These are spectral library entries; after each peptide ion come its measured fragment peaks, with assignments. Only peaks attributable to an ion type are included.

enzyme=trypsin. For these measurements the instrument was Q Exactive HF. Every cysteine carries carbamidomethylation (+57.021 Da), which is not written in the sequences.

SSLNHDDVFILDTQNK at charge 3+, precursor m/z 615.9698
129.1024  34 "y1-H2O"
130.0863  9 "y1-NH3"
147.1128  16 "y1"
199.0712  3 "DT-H2O internal"
199.1806  30 "IL-CO internal"
201.1229  14 "SL internal"
217.0817  4 "DT internal"
219.1497  14 "VF-CO internal"
227.1739  13 "IL internal"
228.1345  9 "LN internal"
229.1182  11 "LD internal"
230.1132  11 "TQ internal"
244.1287  6 "y2-NH3"
247.1441  7 "VF internal"
261.1567  33 "y2"
270.1457  4 "b3-H2O"
315.1666  8 "SLN internal"
327.1281  4 "DTQ-H2O internal"
345.1399  4 "DTQ internal"
362.1693  14 "DVF internal"
371.2051  7 "y3-H2O"
372.1884  12 "y3-NH3"
389.2153  4 "y3"
490.2639  44 "y4"
508.2215  6 "b9++"
587.2795  9 "y5-H2O"
605.2892  81 "y5"
654.2864  8 "b6"
700.3647  8 "y6-H2O"
701.3501  4 "y6-NH3"
718.3723  100 "y6"
751.3004  4 "b7-H2O"
769.3103  36 "b7"
831.4567  34 "y7"
840.3852  18 "a8"
850.3686  9 "b8-H2O"
851.3511  8 "b8-NH3"
868.3779  92 "b8"
978.5281  8 "y8"
997.4402  9 "b9-H2O"
998.4286  8 "b9-NH3"
1015.4469  88 "b9"
1128.5269  18 "b10"
How sure: 0.98